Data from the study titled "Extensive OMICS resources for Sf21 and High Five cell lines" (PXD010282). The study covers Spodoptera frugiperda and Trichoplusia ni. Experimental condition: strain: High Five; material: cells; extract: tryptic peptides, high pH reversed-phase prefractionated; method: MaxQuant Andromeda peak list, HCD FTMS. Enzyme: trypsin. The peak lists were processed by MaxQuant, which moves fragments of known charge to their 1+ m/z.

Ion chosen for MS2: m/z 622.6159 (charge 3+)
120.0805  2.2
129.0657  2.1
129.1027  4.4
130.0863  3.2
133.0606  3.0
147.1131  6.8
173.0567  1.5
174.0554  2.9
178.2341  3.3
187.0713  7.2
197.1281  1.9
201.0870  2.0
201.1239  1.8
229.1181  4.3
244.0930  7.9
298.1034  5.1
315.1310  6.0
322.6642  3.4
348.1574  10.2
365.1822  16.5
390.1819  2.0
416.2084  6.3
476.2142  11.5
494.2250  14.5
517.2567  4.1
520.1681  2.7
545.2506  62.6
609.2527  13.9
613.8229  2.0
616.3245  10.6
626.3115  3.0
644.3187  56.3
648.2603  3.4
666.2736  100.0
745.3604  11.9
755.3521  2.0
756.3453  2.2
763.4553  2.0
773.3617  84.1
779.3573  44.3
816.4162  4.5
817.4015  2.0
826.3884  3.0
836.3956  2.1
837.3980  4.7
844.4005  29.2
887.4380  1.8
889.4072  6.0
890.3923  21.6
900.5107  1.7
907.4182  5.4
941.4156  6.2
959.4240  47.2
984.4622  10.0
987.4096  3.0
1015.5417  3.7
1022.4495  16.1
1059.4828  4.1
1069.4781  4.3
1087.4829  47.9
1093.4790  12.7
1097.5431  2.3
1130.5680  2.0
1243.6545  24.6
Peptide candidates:
- RMGAEVEADQLGDEW[Dioxidation]K, probability 0.90
Modified residues: dioxidation on W15
Calculated mass: 1864.8261 Da
Explained intensity: 88%
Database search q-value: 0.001
Observed mass: 1864.826 Da
Order not shown by the fragments: R1-A4
Fragment assignments: 666.2736 (y5), 773.3617 (b7), 545.2506 (b5), 644.3187 (b6), 1087.4829 (b10), 959.4240 (b9), 779.3573 (y6), 844.4005 (b8), 890.3923 (y7-NH3), 365.1822 (y2), 1022.4495 (y8), 494.2250 (y3), 609.2527 (y4), 1093.4790 (y9), 476.2142 (y3-H2O), 616.3245 (a6), 348.1574 (y2-NH3), 244.0930 (internal-DQ), 187.0713 (internal-AD), 147.1131 (y1), 416.2084 (b4), 941.4156 (b9-H2O), 889.4072 (y7-H2O), 315.1310 (internal-ADQ), 907.4182 (y7), 129.1027 (y1-H2O), 229.1181 (internal-EV), 1069.4781 (b10-H2O), 1059.4828 (a10), 517.2567 (a5), 322.6642 (b6++), 648.2603 (y5-H2O), 130.0863 (y1-NH3), 626.3115 (b6-H2O), 826.3884 (b8-H2O), 520.1681 (internal-GDEW[Dioxidation]), 129.0657 (internal-GA), 755.3521 (b7-H2O), 390.1819 (y6++), 201.0870 (internal-AE), 201.1239 (internal-EV-CO), 173.0567 (internal-GD)